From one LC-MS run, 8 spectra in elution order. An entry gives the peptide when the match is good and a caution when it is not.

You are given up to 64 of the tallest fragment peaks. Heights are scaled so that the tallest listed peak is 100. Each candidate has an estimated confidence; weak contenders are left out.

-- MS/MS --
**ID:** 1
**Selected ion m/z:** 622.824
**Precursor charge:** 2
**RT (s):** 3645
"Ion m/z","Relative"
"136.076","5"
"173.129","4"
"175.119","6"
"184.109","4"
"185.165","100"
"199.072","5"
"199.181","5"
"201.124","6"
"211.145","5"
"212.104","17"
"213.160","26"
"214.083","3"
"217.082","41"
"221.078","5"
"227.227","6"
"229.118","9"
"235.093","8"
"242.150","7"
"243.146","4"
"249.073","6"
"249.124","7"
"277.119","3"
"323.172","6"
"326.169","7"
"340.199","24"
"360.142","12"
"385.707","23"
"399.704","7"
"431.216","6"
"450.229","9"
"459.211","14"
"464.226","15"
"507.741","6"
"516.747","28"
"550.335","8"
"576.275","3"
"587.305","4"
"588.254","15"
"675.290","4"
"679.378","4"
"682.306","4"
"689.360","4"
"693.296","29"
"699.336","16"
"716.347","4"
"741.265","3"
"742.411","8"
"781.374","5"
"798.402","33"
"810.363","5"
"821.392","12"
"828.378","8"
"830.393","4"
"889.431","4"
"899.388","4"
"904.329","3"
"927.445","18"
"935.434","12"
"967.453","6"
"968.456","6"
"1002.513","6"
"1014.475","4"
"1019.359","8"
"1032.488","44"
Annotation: {"a2": 185.165, "y9": 1032.488, "y2-H2O": 217.082, "y6": 693.296, "y9++": 516.747, "b2": 213.160, "int(PNK)": 340.199, "int(PN)": 212.104, "int(PNKPLC[+45.9877])": 699.336, "int(PLC[+45.9877]VE)": 588.254, "int(PLC[+45.9877]V)": 459.211, "y8": 935.434, "int(PLC[+45.9877])": 360.142, "y7": 821.392, "int(VE)": 229.118, "int(PNKPL)": 550.335, "y2": 235.093, "y9-H2O++": 507.741, "int(C[+45.9877]V)": 249.073, "int(VE-CO)": 201.124, "int(PL)": 211.145, "int(C[+45.9877]V-CO)": 221.078, "y9-H2O": 1014.475, "int(PN-CO)": 184.109, "y6-H2O": 675.290, "int(NK)": 243.146}
Best match: LVPNKPLC[+45.9877]VES
Conf.: more likely than not
Not ruled out: LVPNKPC[+45.9877]LVES (less likely)
The order of two neighbouring residues is in doubt.

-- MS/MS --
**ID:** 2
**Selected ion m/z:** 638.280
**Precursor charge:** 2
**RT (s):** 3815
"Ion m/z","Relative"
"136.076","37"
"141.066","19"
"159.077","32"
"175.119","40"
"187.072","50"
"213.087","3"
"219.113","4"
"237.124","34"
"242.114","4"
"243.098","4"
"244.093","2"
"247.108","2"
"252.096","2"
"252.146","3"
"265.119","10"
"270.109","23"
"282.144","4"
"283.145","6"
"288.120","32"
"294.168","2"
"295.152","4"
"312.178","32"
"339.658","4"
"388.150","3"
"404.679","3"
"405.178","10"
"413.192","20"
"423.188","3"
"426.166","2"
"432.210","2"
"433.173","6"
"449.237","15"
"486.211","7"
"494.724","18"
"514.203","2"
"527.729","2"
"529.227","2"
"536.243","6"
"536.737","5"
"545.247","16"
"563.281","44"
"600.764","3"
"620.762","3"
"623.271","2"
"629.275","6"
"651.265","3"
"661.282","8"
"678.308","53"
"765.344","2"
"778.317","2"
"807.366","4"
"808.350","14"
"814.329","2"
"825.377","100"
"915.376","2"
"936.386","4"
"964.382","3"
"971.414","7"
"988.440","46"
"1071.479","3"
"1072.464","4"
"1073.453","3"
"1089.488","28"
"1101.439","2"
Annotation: {"y6": 825.377, "y5": 678.308, "b2": 187.072, "y7": 988.440, "y4": 563.281, "y1": 175.119, "imm Y": 136.076, "int(TY-CO)": 237.124, "a2": 159.077, "y2": 312.178, "b3": 288.120, "y8": 1089.488, "b3-H2O": 270.109, "y6++": 413.192, "y7++": 494.724, "y8++": 545.247, "y3": 449.237, "y6-NH3": 808.350, "int(TY)": 265.119, "y5-NH3": 661.282, "y7-NH3": 971.414, "y7-NH3++": 486.211, "parent-H2O++": 629.275, "b4-H2O": 433.173, "y8-H2O++": 536.243, "y8-NH3++": 536.737, "y8-NH3": 1072.464, "y2-NH3": 295.152, "y6-H2O": 807.366, "y5++": 339.658, "a8": 936.386, "b8": 964.382, "a9": 1073.453, "y9-H2O++": 600.764, "y6-NH3++": 404.679, "y8-H2O": 1071.479, "y2-H2O": 294.168, "int(TY-H2O)": 247.108, "b9": 1101.439, "int(YFD)": 426.166, "y3-NH3": 432.210, "int(FDNH)": 514.203}
Best match: GETYFDNHHR
Conf.: almost certain
Not ruled out: nothing close
Calculated mass: 1274.5428 Da | Bonds covered: 8 of 9 | Organism: Danio rerio

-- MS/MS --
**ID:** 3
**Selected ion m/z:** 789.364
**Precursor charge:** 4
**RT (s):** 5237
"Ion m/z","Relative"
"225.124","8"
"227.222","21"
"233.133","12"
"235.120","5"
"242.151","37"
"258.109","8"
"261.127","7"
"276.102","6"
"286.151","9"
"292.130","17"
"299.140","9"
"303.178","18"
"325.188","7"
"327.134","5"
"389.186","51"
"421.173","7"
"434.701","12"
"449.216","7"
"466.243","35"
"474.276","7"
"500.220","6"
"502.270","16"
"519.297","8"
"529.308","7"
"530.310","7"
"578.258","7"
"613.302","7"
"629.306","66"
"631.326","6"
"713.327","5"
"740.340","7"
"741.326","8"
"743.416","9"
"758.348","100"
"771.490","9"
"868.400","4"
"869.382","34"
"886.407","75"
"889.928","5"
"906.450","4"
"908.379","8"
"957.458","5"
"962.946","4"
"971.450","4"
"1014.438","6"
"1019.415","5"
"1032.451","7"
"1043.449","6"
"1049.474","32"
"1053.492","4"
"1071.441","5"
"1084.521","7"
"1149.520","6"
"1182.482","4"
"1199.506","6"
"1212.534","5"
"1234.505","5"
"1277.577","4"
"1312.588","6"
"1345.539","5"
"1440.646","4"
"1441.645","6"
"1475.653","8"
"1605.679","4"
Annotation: {"y5": 758.348, "y6": 886.407, "y4": 629.306, "b3": 389.186, "b2": 242.151, "y3": 466.243, "y6-NH3": 869.382, "y7": 1049.474, "y2": 303.178, "int(YQ)": 292.130, "b4": 502.270, "y6-H2O++": 434.701, "int(M(ox)I-CO)": 233.133, "b6": 743.416, "int(YY-CO)": 299.140, "y2-NH3": 286.151, "y5-NH3": 741.326, "b2-NH3": 225.124, "int(QE)": 258.109, "int(M(ox)I)": 261.127, "y5-H2O": 740.340, "b3-CH4SO": 325.188, "int(YQE)": 421.173, "a4": 474.276, "y7-NH3": 1032.451, "b5-NH3": 613.302, "y3-NH3": 449.216, "int(PHLDD)": 578.258, "int(QM(ox))": 276.102, "y8": 1212.534, "b15++": 889.928, "int(PH)": 235.120, "int(YY)": 327.134, "b16++": 971.450, "b16-NH3++": 962.946, "y6-H2O": 868.400}
Best match: LQM(ox)IQLQSENPHLDDYYYQEYYQR selected as M+1
Conf.: almost certain
Not ruled out: nothing close
Calculated mass: 3152.4186 Da | Bonds covered: 12 of 23 | Organism: Danio rerio

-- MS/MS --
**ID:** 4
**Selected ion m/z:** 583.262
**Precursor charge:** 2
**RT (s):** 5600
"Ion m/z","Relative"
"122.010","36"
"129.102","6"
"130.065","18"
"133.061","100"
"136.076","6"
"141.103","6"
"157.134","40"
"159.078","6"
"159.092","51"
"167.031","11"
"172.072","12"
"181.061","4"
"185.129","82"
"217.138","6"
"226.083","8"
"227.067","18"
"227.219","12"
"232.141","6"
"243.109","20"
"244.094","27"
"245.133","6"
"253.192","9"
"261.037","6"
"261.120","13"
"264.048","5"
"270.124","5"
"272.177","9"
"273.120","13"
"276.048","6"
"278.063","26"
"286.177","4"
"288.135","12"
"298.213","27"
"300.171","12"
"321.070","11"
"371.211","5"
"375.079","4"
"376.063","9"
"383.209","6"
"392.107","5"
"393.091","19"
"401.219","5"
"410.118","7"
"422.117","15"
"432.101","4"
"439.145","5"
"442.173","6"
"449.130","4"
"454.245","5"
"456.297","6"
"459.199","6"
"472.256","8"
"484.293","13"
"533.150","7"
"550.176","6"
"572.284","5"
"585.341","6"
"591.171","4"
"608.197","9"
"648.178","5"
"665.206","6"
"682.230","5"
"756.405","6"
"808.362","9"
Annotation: {"y1": 133.061, "b2": 185.129, "imm W": 159.092, "a2": 157.134, "y2-NH3": 244.094, "b3": 298.213, "int(C[+45.9877]Q)": 278.063, "y2-H2O": 243.109, "y3-NH3": 393.091, "int(TGNC[+45.9877])": 422.117, "int(TGN)": 273.120, "b4": 484.293, "y2": 261.120, "int(IW)": 300.171, "int(WT)": 288.135, "int(GN)": 172.072, "int(GNC[+45.9877])": 321.070, "int(IW-CO)": 272.177, "int(AIWT)": 472.256, "y3": 410.118, "int(IWT-H2O)": 383.209, "int(WTGN)": 459.199, "int(TG)": 159.078, "a4": 456.297, "b5": 585.341, "y6-NH3": 665.206, "b7": 756.405, "int(AIW)": 371.211, "y6": 682.230, "y3-H2O": 392.107, "int(NC[+45.9877])": 264.048, "int(WT-H2O)": 270.124, "int(IWT)": 401.219, "int(GNC[+45.9877]Q)": 449.130}
Best match: IAIWTGNC[+45.9877]QN
Conf.: highly likely
Not ruled out: nothing close
Organism: Danio rerio

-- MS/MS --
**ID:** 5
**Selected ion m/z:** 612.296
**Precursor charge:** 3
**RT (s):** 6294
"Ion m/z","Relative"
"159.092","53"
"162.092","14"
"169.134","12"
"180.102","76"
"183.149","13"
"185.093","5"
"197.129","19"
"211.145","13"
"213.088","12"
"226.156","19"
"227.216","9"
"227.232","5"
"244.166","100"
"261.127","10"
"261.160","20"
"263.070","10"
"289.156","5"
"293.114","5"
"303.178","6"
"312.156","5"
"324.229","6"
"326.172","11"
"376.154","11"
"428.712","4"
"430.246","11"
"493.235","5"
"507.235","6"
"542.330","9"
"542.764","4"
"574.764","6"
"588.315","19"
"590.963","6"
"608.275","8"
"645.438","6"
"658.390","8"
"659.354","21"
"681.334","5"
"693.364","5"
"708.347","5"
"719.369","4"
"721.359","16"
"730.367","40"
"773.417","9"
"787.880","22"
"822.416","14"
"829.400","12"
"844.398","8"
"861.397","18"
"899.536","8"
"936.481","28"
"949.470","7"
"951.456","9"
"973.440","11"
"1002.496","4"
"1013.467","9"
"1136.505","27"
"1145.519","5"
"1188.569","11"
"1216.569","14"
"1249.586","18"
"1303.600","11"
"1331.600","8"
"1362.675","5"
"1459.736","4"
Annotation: {"y2": 244.166, "imm W": 159.092, "y12++": 730.367, "y9": 1136.505, "y13++": 787.880, "y6": 659.354, "b2-CH4SO": 197.129, "y2-H2O": 226.156, "y5": 588.315, "y10": 1249.586, "y14++": 861.397, "y12-H2O++": 721.359, "y7": 822.416, "int(PL)": 211.145, "int(PL-CO)": 183.149, "y14-CH4SO++": 829.400, "int(DP)": 213.088, "b3": 376.154, "y3": 430.246, "int(DPL)": 326.172, "y8": 973.440, "b2": 261.127, "int(M(ox)D)": 263.070, "b8": 1013.467, "b8-CH4SO": 949.470, "int(PLL)": 324.229, "parent-CH4SO+++": 590.963, "y11": 1362.675, "b3-CH4SO": 312.156, "int(DP-CO)": 185.093, "y12": 1459.736}
Best match: LM(ox)DPLLYEYAGTWPK with a sodium ion in place of a proton (+21.982 Da); the site is not settled
Conf.: highly likely
Not ruled out: nothing close

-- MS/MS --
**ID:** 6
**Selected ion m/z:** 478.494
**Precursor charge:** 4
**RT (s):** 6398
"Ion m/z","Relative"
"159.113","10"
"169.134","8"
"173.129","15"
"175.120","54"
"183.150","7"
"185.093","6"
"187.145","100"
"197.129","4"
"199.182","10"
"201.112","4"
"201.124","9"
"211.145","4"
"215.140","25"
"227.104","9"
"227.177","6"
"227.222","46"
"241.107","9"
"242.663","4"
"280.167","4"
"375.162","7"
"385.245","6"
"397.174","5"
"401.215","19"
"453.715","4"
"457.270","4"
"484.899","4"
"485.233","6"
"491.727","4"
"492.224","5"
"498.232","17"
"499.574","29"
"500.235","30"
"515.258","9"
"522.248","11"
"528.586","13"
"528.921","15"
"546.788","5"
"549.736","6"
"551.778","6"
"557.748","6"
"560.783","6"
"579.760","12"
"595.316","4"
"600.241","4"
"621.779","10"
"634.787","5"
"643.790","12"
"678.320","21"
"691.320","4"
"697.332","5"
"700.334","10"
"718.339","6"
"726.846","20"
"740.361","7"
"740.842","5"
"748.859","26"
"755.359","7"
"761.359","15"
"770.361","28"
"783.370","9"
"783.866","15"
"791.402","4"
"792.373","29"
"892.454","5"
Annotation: {"a2": 187.145, "y1": 175.120, "y13++": 792.373, "y12++": 748.859, "b2": 215.140, "y5": 678.320, "y3": 401.215, "y4-NH3": 498.232, "int(IS-CO)": 173.129, "y13-NH3++": 783.866, "y10++": 643.790, "y9++": 579.760, "y11++": 700.334, "y13-H2O++": 783.370, "int(IS)": 201.124, "y4": 515.258, "int(PE)": 227.104, "int(PL-CO)": 183.150, "int(SP)": 185.093, "y10-H2O++": 634.787, "y7": 892.454, "y3++": 201.112, "int(PL)": 211.145, "b2-H2O": 197.129, "y6": 791.402, "y11-H2O++": 691.320}
Best match: ITISPLQDLTLYNPER + a calcium ion in place of two protons (+37.947 Da) (site open)
Conf.: highly likely
Not ruled out: nothing close

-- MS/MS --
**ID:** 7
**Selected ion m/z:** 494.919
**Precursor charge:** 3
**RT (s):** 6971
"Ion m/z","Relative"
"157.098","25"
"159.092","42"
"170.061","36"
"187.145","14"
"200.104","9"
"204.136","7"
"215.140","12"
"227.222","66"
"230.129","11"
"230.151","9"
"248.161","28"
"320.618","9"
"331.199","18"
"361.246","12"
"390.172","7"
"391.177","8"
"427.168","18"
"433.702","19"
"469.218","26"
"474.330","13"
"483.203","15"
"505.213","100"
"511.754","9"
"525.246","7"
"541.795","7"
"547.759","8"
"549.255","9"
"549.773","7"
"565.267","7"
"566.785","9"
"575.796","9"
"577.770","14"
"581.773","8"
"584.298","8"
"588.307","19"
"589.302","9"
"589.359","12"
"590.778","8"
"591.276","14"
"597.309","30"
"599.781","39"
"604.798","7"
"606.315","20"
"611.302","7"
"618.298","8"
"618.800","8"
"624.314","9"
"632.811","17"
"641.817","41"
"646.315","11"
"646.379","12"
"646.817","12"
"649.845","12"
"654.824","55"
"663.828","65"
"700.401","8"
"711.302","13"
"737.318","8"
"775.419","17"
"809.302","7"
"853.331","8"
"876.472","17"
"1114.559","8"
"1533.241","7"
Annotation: {"y11++": 663.828, "y11-H2O++": 654.824, "y10-H2O++": 597.309, "y2": 248.161, "b2": 157.098, "y10++": 606.315, "y4": 474.330, "y3": 361.246, "y2-H2O": 230.151, "y9++": 541.795}
Best match: GVDEQTIIDILTK with a calcium ion in place of two protons (+37.947 Da); the site is not settled
Conf.: highly likely
Not ruled out: nothing close
Organism: Danio rerio

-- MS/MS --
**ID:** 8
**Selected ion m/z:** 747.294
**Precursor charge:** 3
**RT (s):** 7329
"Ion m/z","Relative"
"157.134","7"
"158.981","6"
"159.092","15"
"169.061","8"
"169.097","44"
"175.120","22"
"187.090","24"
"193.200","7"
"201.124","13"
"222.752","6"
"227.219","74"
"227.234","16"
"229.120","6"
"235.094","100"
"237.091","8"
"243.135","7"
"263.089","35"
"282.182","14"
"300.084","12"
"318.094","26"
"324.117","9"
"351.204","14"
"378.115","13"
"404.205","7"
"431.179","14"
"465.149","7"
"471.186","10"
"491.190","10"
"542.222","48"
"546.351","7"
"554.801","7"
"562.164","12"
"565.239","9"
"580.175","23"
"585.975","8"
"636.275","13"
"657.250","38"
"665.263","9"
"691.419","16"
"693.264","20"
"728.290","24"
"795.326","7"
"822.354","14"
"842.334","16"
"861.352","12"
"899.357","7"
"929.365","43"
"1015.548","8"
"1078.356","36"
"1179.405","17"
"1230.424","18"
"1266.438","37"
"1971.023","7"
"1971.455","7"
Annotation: {"a2": 235.094, "y4": 542.222, "int(PA)": 169.097, "y8": 929.365, "y5": 657.250, "y11": 1266.438, "y9": 1078.356, "b2": 263.089, "int(DSD)": 318.094, "y6": 728.290, "b5": 580.175, "y1": 175.120, "b6": 693.264, "y10": 1179.405, "y7": 842.334, "int(IPA)": 282.182, "int(LDSD)": 431.179, "int(LS)": 201.124, "b3": 378.115, "b8": 861.352, "int(DSD-H2O)": 300.084, "b5-H2O": 562.164, "y3": 471.186, "y2": 324.117, "a6": 665.263, "b4": 465.149, "int(LD)": 229.120}
Best match: C[+45.9877]LDSDIPALSTC[+45.9877]SNADAFC[+45.9877]R
Conf.: highly likely
Not ruled out: nothing close

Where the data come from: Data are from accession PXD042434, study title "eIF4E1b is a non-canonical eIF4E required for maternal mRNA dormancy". Derived from Danio rerio. Enzymatic digestion was performed using trypsin. How were the ions fragmented? By HCD.